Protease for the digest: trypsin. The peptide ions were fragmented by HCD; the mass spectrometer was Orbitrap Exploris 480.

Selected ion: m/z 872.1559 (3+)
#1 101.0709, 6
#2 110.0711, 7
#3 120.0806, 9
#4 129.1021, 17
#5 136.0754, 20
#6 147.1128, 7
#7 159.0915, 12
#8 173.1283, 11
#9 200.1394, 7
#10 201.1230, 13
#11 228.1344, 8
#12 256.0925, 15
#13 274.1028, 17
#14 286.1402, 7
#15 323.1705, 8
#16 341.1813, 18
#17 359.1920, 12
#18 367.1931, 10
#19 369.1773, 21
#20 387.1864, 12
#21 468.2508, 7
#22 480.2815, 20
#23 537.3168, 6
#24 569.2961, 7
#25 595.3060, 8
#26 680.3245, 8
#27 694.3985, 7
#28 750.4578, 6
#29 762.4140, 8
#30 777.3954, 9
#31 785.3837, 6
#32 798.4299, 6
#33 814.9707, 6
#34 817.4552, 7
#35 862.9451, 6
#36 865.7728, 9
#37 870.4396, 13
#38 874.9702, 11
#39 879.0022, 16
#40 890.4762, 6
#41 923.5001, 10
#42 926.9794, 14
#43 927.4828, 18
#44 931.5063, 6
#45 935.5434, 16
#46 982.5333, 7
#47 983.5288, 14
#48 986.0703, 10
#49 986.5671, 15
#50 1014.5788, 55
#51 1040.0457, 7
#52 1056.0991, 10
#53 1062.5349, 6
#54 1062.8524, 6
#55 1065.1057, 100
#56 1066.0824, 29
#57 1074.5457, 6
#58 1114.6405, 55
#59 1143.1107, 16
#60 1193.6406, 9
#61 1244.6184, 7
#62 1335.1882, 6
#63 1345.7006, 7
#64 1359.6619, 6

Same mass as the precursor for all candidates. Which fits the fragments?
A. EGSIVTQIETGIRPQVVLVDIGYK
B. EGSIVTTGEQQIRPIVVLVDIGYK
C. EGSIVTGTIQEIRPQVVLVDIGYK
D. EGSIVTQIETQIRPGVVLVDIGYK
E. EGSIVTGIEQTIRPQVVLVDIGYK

Candidate C: EGSIVTGTIQEIRPQVVLVDIGYK. Series b and y, matched ions: 10 for A, 10 for B, 14 for C, 9 for D and 11 for E.

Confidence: 99%
Annotation: y19 2+ at 1065.1057; y20 2+ at 1114.6405; y18 2+ at 1014.5788; b4-H2O at 369.1773; y4 at 480.2815; imm(Y) at 136.0754; b3 at 274.1028; y1-H2O at 129.1021; y15 2+ at 879.0022; y16 2+ at 935.5434; b3-H2O at 256.0925; y17 2+ isotope at 986.5671; int. SI at 201.1230; b4 at 387.1864; a4 at 359.1920; int. SI-CO at 173.1283; y17 2+ at 986.0703; y3 at 367.1931; y19-H2O 2+ at 1056.0991; int. QV at 228.1344; y5 at 595.3060; int. QV-CO at 200.1394; y1 at 147.1128; b5-H2O at 468.2508; int. DIG at 286.1402; b6-H2O at 569.2961; y14 2+ at 814.9707; y13 2+ at 750.4578; imm(Q) at 101.0709